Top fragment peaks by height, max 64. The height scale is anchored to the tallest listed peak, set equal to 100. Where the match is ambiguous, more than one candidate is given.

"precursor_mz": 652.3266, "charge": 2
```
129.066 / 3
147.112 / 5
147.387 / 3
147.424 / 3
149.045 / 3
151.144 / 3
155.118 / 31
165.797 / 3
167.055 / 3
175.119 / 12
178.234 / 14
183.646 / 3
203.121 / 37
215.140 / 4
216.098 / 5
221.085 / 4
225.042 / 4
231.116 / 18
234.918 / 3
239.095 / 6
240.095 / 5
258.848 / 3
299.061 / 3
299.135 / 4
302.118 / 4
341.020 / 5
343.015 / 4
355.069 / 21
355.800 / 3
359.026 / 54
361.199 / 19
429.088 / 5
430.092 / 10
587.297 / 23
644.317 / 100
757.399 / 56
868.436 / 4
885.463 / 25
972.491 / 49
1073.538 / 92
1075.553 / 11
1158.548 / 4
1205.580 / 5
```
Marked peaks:
175.119  y1
203.121  a2
216.098  int SQ
231.116  b2
361.199  y2
587.297  y4
644.317  y5
757.399  y6
868.436  y7-NH3
885.463  y7
972.491  y8
1073.538  y9
Proposed sequence: VMTSQLGPEWR
Chance of being right: 0.99
Modified residues: none | Elemental formula: C57H90N16O17S | Theoretical neutral mass: 1302.6391 Da | Backbone bonds with an ion: 8 of 10 | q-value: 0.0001 | Protein: Atypical kinase COQ8B, mitochondrial-like (LOC113500061, A0A7E5W7P9) | Residues: 321-331 | Residues whose order the peaks leave open: V1-M2, P8-E9

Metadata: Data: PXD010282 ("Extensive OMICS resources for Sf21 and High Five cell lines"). The study covers Spodoptera frugiperda and Trichoplusia ni. Recorded for this sample: strain: High Five; material: cells; extract: tryptic peptides, high pH reversed-phase prefractionated; method: MaxQuant Andromeda peak list, HCD FTMS. The protease used was trypsin. Fragments with a clear isotope pattern were recalculated as singly charged ions.